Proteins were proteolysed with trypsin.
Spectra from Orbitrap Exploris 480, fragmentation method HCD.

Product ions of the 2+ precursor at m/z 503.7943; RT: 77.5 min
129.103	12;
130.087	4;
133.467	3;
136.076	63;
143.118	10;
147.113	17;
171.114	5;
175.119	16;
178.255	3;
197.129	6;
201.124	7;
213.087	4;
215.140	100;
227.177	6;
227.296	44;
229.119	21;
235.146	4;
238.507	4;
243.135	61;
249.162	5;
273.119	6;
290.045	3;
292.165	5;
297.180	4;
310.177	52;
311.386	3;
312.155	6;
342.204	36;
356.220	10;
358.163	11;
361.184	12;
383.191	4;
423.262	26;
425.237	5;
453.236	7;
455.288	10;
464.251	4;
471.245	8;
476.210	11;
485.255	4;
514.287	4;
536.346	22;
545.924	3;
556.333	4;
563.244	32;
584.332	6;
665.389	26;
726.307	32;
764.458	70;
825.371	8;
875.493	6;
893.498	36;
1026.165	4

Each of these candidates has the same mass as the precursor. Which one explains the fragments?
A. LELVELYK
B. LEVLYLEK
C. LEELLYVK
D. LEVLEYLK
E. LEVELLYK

LEVELLYK, option E. b and y ions matched in the spectrum: 9 for A, 7 for B, 5 for C, 9 for D and 11 for E.

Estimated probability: 0.99
Matched peaks: a2 215.140 | y6 764.458 | imm(Y) 136.076 | b2 243.135 | y2 310.177 | b3 342.204 | y7 893.498 | y5 665.389 | y3 423.262 | y4 536.346 | internal EV 229.119 | y1 147.113 | y1-H2O 129.103 | internal EVE 358.163 | internal VELL 455.288 | internal ELL 356.220 | b4 471.245 | b4-H2O 453.236 | internal EV-CO 201.124 | b5 584.332 | y7-H2O 875.493 | internal LL 227.177 | y2-H2O 292.165 | y1-NH3 130.087 | a5 556.333